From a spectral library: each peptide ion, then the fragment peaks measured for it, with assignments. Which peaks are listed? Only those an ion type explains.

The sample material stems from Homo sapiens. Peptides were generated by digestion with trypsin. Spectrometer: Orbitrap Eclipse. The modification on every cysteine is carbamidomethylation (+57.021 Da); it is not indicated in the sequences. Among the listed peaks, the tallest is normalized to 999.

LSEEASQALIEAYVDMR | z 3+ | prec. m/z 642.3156
136.075 <276> (Y immonium)
173.129 <107> (a2)
201.123 <118> (b2)
215.139 <262> (internal IE-28)
243.135 <125> (internal IE)
306.160 <542> (y2)
421.190 <143> (y3)
520.255 <217> (y4)
683.319 <473> (y5)
727.336 <80> (b7-18)
745.337 <93> (b7)
754.357 <596> (y6)
798.364 <144> (b8-18)
816.377 <436> (b8)
865.392 <128> (y7-18)
883.401 <999> (y7)
911.448 <93> (b9-18)
929.461 <284> (b9)
996.486 <561> (y8)
Probability correct: 99%